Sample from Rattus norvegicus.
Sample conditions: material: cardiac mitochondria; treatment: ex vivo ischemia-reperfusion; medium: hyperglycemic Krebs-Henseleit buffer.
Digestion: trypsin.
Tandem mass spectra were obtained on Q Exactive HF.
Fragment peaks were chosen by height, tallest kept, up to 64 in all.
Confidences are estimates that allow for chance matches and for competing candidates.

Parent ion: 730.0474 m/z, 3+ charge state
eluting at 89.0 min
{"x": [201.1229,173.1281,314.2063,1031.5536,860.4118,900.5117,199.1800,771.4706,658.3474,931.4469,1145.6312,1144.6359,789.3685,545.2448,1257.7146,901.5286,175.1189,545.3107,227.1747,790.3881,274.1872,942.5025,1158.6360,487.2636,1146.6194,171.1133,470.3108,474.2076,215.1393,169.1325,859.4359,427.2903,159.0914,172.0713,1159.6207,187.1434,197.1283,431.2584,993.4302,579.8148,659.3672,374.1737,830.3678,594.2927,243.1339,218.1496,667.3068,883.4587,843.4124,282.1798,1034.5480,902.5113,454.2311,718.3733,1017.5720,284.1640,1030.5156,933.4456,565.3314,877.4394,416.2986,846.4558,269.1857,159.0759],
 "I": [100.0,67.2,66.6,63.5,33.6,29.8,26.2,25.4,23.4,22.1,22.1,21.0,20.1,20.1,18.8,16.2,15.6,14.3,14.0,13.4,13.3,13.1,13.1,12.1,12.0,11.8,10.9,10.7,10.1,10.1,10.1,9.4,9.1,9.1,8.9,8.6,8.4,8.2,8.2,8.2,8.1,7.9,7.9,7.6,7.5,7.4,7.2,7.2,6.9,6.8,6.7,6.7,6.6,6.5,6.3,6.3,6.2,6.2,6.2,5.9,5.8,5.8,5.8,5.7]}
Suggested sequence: VAIYM(+15.99)PVSPLAVAAMLAC(+125.05)AR
Conf.: 0.99
PTMs: oxidation on M5 and N-ethylmaleimide on C18; Molecular formula: C98H162N24O26S3; Cleavages seen: 10 of 19; Observed mass: 2187.120 Da
Ion assignments: y1 (175.1189); y3 (474.2076); y4 (545.2448); y6 (789.3685); y7 (860.4118); y8 (931.4469); y9 (1030.5156); b2 (171.1133); b5 (594.2927); b8 (877.4394); b11 (1158.6360); b12 (1257.7146); b8-H2O (859.4359)
Probably co-isolated: TVLIMELINNVAK (2+, m/z 729.43): b2 (201.1229); y2 (218.1496); b3 (314.2063); b4 (427.2903); y4 (431.2584); y7 (771.4706); y8 (900.5117); y9 (1031.5536); y10 (1144.6359)